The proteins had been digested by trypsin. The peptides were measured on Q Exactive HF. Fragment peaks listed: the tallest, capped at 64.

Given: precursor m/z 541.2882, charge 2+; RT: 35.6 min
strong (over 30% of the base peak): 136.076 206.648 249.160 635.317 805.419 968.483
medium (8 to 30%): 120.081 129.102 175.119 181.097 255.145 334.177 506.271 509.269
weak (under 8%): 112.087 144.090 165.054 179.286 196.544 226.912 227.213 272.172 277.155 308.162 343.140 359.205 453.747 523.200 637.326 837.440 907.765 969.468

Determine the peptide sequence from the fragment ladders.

The precursor sits at m/z 541.2882 with charge 2+, so the neutral mass is 1080.562 Da.

y series from the C-terminal end, starting value H2O + H+ (19.018):
y1 175.119: +156.101 = R
y2 272.172: +97.053 = P
y3 359.205: +87.033 = S
y4 506.271: +147.066 = F
y5 635.317: +129.046 = E
y7 805.419: +170.102 = a gap that may be A + V, or G + L/I (this step gives no order)
y8 968.483: +163.064 = Y
Between the last y ion and the whole peptide (MH+): 113.09 = L/I

b fragments, read from the N-terminus, starting with one proton (1.007):
b2 277.155: +276.148 = a gap that may be L/I + Y (this step gives no order)
b3 334.177: +57.022 = G

From b 334.177, y 635.317 and the neutral mass: 113.08 = L/I

matched_peptide = IYGIEFSPR; calculated_mass = 1080.560 Da. Note that the steps do not separate L from I.

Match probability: 99%
Ions assigned: 175.119 y1 | 272.172 y2 | 359.205 y3 | 506.271 y4 | 635.317 y5 | 805.419 y7 | 968.483 y8 | 277.155 b2 | 334.177 b3 | 255.145 y2-NH3 | 249.160 a2 | 112.087 immonium R-NH3 | 120.081 immonium F | 136.076 immonium Y